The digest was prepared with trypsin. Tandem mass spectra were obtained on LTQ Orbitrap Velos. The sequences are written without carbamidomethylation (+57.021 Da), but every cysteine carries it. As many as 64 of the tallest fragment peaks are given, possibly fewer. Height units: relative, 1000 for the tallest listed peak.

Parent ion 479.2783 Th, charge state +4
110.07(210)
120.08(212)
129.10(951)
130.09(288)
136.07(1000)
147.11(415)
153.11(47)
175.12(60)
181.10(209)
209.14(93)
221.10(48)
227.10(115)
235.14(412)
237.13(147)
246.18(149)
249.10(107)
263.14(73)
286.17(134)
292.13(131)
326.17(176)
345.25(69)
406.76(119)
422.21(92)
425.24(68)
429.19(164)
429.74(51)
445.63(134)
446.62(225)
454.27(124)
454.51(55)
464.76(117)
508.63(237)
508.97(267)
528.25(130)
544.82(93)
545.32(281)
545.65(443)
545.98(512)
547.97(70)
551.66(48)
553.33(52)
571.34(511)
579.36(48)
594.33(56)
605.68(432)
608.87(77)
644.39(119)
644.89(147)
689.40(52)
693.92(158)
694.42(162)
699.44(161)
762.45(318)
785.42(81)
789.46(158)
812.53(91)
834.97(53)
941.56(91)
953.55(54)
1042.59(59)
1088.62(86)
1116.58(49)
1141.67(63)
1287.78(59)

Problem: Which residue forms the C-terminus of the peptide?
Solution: Lysine (K).

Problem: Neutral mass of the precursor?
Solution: It comes to 1913.084 Da, via (m/z − 1.00728) × 4.

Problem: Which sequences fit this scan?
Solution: VYQHVAKFEIKPEVVK
Reliability: very high

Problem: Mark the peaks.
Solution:
y1	147.11
y2	246.18
y3	345.25
y5	571.34
y5²⁺	286.17
y6	699.44
y7	812.53
y7²⁺	406.76
y8	941.56
y9	1088.62
y9²⁺	544.82
y10²⁺	608.87
y11	1287.78
y11²⁺	644.39
y12²⁺	693.92
y13²⁺	762.45
y13³⁺	508.63
y15³⁺	605.68
y15⁴⁺	454.51
b2	263.14
b4	528.25
b13²⁺	785.42
b14²⁺	834.97
y1-H2O	129.10
y1-NH3	130.09
y5-H2O	553.33
a2	235.14
internal HV-CO	209.14
internal PE	227.10
internal HV	237.13
internal YQ	292.13
internal PEV	326.17
internal PEVV	425.24
internal YQH	429.19
internal KPEV	454.27
immonium H	110.07
immonium F	120.08
immonium Y	136.07
y13³⁺ iso1	508.97
y11²⁺ iso1	644.89
y12²⁺ iso1	694.42